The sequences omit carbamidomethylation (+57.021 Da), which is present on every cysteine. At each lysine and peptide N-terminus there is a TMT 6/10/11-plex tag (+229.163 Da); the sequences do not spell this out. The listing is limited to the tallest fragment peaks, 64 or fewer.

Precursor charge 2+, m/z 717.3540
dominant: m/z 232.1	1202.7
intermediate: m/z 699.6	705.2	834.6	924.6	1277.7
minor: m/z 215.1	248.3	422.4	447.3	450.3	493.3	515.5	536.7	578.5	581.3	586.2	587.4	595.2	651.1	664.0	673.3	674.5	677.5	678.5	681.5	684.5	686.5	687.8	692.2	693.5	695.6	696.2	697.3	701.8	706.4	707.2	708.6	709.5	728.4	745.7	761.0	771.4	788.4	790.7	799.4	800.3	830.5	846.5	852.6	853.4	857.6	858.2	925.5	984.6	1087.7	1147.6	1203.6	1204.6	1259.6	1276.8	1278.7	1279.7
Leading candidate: GYQQFAYDGR
Estimated probability: 99%
Formula: C62[13C]4H93N16[15N]O19
Theoretical neutral mass: 1432.6938 Da
Precursor mass error: -0.3 ppm
Precursor neutral mass: 1432.693 Da
Annotation: y2 = 232.1 | y5 = 581.3 | y6 = 728.4 | y8 = 984.6 | y9 = 1147.6 | b2 = 450.3 | b3 = 578.5 | b5 = 853.4 | b6 = 924.6 | b7 = 1087.7 | b8 = 1202.7 | b9 = 1259.6 | y2-NH3 = 215.1 | a2 = 422.4 | prec-H2O++ = 708.6 | b6 13C = 925.5 | b8 13C = 1203.6

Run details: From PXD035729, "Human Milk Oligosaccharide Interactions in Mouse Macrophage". Species: Mus musculus. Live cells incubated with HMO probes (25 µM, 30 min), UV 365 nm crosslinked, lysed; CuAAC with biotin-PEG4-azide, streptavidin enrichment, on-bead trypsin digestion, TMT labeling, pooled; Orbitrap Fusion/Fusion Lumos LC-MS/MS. Sample conditions: strain: RAW 264.7; material: macrophage cells; extract: streptavidin enrichment of probe-crosslinked proteins. Proteins were subjected to digestion with trypsin. Fragmentation used: CID. Fragments were measured at unit resolution, so match them within 0.5 m/z.